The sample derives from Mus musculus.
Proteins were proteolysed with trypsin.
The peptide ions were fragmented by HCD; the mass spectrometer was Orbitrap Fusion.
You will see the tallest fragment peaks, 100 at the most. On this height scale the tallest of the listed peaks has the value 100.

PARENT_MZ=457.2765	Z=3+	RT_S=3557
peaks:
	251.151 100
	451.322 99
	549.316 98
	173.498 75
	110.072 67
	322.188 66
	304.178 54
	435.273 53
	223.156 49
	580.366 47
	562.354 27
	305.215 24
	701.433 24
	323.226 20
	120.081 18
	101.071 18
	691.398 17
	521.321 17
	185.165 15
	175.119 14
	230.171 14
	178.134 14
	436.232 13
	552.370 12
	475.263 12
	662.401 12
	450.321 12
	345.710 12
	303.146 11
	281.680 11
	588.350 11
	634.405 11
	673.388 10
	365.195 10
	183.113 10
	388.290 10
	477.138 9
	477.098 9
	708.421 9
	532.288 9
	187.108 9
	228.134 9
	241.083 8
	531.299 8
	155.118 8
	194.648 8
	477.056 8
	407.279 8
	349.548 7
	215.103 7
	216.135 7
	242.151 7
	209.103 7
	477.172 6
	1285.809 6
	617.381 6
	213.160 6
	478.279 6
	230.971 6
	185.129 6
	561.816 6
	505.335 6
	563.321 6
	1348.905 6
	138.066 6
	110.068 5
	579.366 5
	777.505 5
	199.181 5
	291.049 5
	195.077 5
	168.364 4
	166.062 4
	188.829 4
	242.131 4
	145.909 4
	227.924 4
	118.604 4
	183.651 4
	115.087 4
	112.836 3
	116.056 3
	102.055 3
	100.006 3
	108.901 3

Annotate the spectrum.
y1 +K(tmtpro) at 451.32; y2 +E at 580.37; y3 +Q at 708.42; b2 +HL at 251.15; b3 +A at 322.19; b4 +L at 435.27; b5 +N at 549.32; b6 +L at 662.40; y2-H2O at 562.35; y2-H2O^2+ at 281.68; y3-NH3 at 691.40; y3-H2O^2+ at 345.71; b3-H2O at 304.18; b5-NH3 at 532.29; a2 at 223.16; a4 at 407.28; a5 at 521.32; a6 at 634.41; int LA at 185.13; int LN at 228.13; int LQ at 242.15; immonium Q at 101.07; immonium E at 102.06; immonium H at 110.07; tag ion at 305.22

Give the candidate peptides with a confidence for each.
HLALNLQEK(tmtpro)
Conf.: confident, 99%

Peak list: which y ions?
y1, y2 and y3.

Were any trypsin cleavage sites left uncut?
No missed cleavages.

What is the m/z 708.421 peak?
Ion y3 is the peak at m/z 708.421: the last 3 residues (QEK), charge 1+.